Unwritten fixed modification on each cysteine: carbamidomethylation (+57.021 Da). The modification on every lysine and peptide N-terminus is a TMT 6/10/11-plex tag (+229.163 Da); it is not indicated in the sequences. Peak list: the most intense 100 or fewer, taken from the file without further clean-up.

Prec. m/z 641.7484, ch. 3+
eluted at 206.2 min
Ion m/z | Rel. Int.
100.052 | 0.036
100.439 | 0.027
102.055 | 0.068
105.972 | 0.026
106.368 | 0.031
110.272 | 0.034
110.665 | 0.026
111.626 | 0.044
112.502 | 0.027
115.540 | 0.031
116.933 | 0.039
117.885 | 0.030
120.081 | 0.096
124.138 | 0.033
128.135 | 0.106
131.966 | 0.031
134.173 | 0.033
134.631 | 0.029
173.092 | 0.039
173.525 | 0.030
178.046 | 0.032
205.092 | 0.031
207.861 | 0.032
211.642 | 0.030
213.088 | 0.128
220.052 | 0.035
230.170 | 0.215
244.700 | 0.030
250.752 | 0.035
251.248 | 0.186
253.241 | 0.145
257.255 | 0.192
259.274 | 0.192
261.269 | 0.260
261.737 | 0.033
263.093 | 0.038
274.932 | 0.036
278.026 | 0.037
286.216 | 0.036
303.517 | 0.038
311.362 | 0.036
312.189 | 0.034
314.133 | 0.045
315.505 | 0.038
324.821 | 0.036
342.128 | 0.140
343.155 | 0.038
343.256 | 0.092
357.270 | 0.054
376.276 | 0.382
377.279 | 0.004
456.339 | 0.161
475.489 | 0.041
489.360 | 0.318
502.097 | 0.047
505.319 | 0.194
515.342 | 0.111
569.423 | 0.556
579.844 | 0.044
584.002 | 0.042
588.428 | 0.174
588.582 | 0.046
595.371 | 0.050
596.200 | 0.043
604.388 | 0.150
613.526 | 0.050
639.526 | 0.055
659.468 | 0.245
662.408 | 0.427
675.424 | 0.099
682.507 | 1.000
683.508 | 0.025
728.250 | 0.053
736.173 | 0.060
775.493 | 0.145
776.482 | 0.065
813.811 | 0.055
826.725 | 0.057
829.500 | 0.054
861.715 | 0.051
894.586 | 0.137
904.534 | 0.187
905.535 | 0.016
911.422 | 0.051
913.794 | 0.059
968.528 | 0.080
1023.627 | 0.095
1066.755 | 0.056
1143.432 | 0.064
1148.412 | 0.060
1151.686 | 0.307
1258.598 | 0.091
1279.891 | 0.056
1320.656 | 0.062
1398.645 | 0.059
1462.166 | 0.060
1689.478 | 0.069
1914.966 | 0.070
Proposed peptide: IIIIPDEAGLAVLK, firm
Elemental formula: C85[13C]8H161N17[15N]2O23
Precursor error: +0.6 ppm
Intensity explained: 42%
Bond coverage: 11 of 13
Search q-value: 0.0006
Precursor neutral mass: 1922.223 Da
Order not shown by the fragments: P5-D6, A8-G9
Annotated peaks: imm(E) = 102.055; reporter ion = 128.135; whole tag = 230.170; int(PDE) = 342.128; b(1) = 343.256; y(1) = 376.276; y(1) M+1 = 377.279; b(2) = 456.339; y(2) = 489.360; b(3) = 569.423; y(3) = 588.428; y(4) = 659.468; b(4) = 682.507; b(4) M+1 = 683.508; b(6) = 894.586; b(7) = 1023.627; b(9) = 1151.686
Probably mixed in: LATFIETAATAVEK (3+), giving y(2) = 505.319; b(3) = 515.342; y(3) = 604.388; b(4) = 662.408; y(4) = 675.424; b(5) = 775.493; b(6) = 904.534

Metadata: The biological material was derived from Mytilus galloprovincialis. The sample: run type: fraction series; material: gills; mixed conditions: control, solvent control (acetone) and TDCPP 10 µg/L at 7 and 28 days; extract: high pH reversed-phase peptide fraction; fraction: fraction 7. Proteins were digested with trypsin. MS/MS acquired on LTQ Orbitrap Elite.